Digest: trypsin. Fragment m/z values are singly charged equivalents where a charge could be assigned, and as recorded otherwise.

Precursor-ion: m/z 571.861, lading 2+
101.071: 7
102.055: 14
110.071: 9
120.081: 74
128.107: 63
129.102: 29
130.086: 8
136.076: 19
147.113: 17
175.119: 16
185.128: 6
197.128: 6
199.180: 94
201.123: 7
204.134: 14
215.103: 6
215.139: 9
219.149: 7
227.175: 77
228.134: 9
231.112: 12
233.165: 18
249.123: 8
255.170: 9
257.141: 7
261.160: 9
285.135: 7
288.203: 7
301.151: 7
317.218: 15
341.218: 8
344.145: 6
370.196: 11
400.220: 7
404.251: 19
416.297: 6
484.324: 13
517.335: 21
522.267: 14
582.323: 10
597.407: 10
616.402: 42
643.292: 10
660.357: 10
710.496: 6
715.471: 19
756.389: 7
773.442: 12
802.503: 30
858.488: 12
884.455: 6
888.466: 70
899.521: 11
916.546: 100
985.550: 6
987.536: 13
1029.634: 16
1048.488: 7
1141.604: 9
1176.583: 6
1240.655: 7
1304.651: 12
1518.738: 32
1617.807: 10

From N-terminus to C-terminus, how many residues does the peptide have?
Number of residues: 11.

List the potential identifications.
{"LLNSVVLSIGK": 0.99}

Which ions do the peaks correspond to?
- y1-H2O, 129.10
- y1-NH3, 130.09
- y1, 147.11
- a2, 199.18
- internal LS, 201.12
- y2, 204.13
- b2, 227.18
- internal LN, 228.13
- internal NSV, 301.15
- y3, 317.22
- b3, 341.22
- internal NSVV, 400.22
- y4, 404.25
- y5, 517.34
- y6, 616.40
- y7, 715.47
- y8, 802.50
- y9-NH3, 899.52
- y9, 916.55
- y10, 1029.63

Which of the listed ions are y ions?
y1, y2, y3, y4, y5, y6, y7, y8, y9 and y10.

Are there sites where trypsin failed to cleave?
None were missed.

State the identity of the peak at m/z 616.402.
The ion y6 accounts for m/z 616.402: the last 6 residues (VLSIGK), charge 1+.

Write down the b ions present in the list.
b2 and b3.